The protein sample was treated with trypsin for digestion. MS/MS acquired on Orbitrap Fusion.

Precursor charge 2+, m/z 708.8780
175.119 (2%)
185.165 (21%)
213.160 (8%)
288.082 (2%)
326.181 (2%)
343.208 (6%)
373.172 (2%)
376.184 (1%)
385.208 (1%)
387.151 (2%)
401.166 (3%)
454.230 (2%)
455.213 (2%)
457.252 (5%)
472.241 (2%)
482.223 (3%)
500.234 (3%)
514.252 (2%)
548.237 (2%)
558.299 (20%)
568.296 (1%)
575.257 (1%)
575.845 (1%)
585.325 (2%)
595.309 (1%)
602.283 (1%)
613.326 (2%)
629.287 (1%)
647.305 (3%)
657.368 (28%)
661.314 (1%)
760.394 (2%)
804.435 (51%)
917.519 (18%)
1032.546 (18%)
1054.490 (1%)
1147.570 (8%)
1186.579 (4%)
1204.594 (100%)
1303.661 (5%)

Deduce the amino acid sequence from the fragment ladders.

Precursor neutral mass is 1415.741 Da (m/z 708.8780, charge state 2+).

y ladder, starting at 19.018 for water plus a proton, read from the C-terminus:
y1 175.119: +156.101 = R
y3 343.208: +168.089 = a gap that may be A + P (this step gives no order)
y4 457.252: +114.044 = N
y5 558.299: +101.047 = T
y6 657.368: +99.069 = V
y7 804.435: +147.067 = F
y8 917.519: +113.084 = L/I
y9 1032.546: +115.027 = D
y10 1147.570: +115.024 = D
y11 1204.594: +57.024 = G
y12 1303.661: +99.067 = V
From the last y ion up to MH+: 113.09 = L/I

Here is the b series, read from the N-terminus and starting from a proton (1.007):
b2 213.160: +212.153 = a gap that may be L/I + V (this step gives no order)
b4 385.208: +172.048 = a gap that may be D + G (this step gives no order)
b5 500.234: +115.026 = D
b7 760.394: +260.160 = a gap that may be F + L/I (this step gives no order)

The steps fix LVGDDLFVTN[gap 168.089]R, where a mass stands for residues that they leave open. Any L could be I.

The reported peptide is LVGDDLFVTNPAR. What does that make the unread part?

168.089 Da is PA, whose residues add up to 168.090.
Whole peptide: calculated 1415.741 Da, measured 1415.741.

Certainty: very high
Fragment ions:
y1	175.12
a2	185.17
b2	213.16
internal GDD	288.08
y3-NH3	326.18
y3	343.21
internal DLF	376.18
b4	385.21
internal VGDD	387.15
internal GDDL	401.17
y4	457.25
a5	472.24
b5-H2O	482.22
b5	500.23
y5	558.30
b6-H2O	595.31
y6	657.37
b7	760.39
y7	804.44
y8	917.52
y9	1032.55
y10	1147.57
y11-H2O	1186.58
y11	1204.59
y12	1303.66